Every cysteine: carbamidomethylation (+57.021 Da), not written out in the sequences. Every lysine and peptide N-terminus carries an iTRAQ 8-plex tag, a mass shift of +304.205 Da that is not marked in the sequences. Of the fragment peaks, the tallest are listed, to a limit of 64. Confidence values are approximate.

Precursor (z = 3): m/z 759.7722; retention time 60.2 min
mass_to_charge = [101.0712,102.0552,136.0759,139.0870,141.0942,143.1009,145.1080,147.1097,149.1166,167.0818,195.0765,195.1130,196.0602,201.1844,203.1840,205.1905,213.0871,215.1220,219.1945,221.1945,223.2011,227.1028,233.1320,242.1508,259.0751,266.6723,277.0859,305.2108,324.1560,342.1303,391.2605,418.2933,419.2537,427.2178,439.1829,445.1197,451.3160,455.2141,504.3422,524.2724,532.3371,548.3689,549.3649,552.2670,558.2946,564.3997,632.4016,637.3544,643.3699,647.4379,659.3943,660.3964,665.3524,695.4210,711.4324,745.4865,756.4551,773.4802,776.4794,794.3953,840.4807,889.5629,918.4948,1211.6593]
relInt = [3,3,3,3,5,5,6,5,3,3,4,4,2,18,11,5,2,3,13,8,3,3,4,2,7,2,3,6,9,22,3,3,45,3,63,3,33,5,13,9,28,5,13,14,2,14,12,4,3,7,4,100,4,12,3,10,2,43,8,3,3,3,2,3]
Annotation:
451.32,y1
564.40,y2
711.43,y3
840.48,y4
419.25,b1
532.34,b2
660.40,b3
773.48,b4
1211.66,b8
647.44,y3-CH4SO
776.48,y4-CH4SO
889.56,y5-CH4SO
643.37,b3-NH3
756.46,b4-NH3
391.26,a1
504.34,a2
632.40,a3
745.49,a4
195.11,internal PP
227.10,internal PE
242.15,internal LQ
259.08,internal EM(ox)-H2O
277.09,internal EM(ox)
324.16,internal PPE
342.13,internal PED
439.18,internal PPED
455.21,internal PEDL
552.27,internal PPEDL
665.35,internal PPEDLI
101.07,imm(Q)
102.06,imm(E)
305.21,whole tag
First choice: NLQIPPEDLIEM(ox)LK [confident]
Modified residues: oxidation on M12; Elemental formula: C88[13C]14H173N23[15N]2O30S; Calculated monoisotopic mass: 2276.2911 Da; Observed mass: 2276.295 Da

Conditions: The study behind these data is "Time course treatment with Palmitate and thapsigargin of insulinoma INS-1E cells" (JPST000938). Sampled organism(s): Rattus rattus. Conditions of this sample: material: INS-1E insulinoma cells; strain: INS-1E. Enzymatic digestion was performed using trypsin. The spectra come from LTQ Orbitrap Velos, and fragmentation was by HCD.